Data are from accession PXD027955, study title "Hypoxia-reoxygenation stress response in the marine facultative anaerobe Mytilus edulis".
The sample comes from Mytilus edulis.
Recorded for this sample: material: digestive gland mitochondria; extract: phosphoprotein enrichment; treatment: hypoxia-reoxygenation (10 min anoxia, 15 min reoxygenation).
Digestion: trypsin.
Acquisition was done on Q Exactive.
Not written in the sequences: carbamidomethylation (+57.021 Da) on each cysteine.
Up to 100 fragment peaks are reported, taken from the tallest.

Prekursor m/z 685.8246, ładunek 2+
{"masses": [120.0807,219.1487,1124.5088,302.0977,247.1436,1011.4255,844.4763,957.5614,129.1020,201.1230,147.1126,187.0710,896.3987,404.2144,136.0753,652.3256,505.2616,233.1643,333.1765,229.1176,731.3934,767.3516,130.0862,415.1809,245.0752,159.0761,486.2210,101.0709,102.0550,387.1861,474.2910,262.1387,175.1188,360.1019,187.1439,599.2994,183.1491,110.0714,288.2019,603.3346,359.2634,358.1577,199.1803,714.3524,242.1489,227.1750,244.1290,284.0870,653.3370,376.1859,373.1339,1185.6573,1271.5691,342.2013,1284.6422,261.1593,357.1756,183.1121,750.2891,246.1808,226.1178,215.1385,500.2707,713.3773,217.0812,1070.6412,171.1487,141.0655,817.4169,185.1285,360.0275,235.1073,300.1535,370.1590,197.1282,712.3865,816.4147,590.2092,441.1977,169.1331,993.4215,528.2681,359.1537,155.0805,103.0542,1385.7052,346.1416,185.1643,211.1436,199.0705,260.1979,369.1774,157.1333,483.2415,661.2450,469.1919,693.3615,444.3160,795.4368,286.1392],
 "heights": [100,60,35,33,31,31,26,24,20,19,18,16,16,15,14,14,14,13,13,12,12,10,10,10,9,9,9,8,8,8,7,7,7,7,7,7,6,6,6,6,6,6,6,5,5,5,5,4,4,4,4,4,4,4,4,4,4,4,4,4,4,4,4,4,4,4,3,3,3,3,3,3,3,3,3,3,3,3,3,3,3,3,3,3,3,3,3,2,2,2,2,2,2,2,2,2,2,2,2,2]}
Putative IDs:
  VFLDEDFTAADK: 0.99
Chemical formula: C62H91N13O22
Calculated mass: 1369.6402 Da
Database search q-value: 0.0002
Residues whose order the peaks leave open: none
Peak labels:
  147.1126 y1
  262.1387 y2
  333.1765 y3
  404.2144 y4
  505.2616 y5
  652.3256 y6
  767.3516 y7
  896.3987 y8
  1011.4255 y9
  1124.5088 y10
  1271.5691 y11
  247.1436 b2
  129.1020 y1-H2O
  130.0862 y1-NH3
  244.1290 y2-H2O
  387.1861 y4-NH3
  993.4215 y9-H2O
  219.1487 a2
  201.1230 internal LD-CO
  217.0812 internal DE-CO
  229.1176 internal LD
  233.1643 internal FL-CO
  245.0752 internal DE
  261.1593 internal FL
  358.1577 internal LDE
  359.1537 internal TAAD
  360.1019 internal DED
  376.1859 internal FLD
  102.0550 E immonium
  120.0807 F immonium
Likely also present: GEDILLQEDLVK, charge 2, m/z 686.37; its peaks: b2 187.0710, y2 246.1808, b3 302.0977, y3 359.2634, b4 415.1809, y4 474.2910, b5 528.2681, y5 603.3346, y6 731.3934, y7 844.4763, y8 957.5614, y9 1070.6412